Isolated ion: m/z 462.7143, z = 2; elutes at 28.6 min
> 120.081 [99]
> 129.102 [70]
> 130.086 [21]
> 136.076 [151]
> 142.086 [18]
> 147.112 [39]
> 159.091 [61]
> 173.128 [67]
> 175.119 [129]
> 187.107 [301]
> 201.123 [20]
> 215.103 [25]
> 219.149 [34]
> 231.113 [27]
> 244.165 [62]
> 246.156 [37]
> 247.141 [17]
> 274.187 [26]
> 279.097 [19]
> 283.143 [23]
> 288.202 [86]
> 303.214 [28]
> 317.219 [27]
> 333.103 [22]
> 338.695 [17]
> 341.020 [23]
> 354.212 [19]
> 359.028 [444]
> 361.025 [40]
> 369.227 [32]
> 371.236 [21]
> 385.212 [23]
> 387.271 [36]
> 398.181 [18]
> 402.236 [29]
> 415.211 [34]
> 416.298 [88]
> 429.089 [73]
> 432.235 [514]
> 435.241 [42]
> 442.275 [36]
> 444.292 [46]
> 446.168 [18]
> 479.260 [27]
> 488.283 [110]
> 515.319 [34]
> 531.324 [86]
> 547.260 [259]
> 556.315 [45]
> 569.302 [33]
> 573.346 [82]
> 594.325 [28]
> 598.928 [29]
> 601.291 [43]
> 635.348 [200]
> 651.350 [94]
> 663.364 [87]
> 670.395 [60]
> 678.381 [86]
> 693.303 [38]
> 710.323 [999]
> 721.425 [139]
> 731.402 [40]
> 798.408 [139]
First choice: DVYDWAR
P(correct): 99%
Modified residues: none; Formula: C42H57N11O13; Precursor mass error: +0.3 ppm; Bonds covered: 5 of 6; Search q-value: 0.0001
Peak labels: 136.08 imm Y | 159.09 imm W | 175.12 y1 | 187.11 a2 | 215.10 b2 | 246.16 y2 | 279.10 YD internal | 415.21 y3-NH3 | 432.24 y3 | 547.26 y4 | 693.30 y5-NH3 | 710.32 y5

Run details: Sampled organism(s): Chlamydomonas reinhardtii. Experimental condition: material: cells, membrane-enriched pellet; treatment: control (UV-B blocked); time: 16 h; medium: High Salt Medium. Proteolysis: trypsin. The experiment used Q Exactive HF as its mass spectrometer.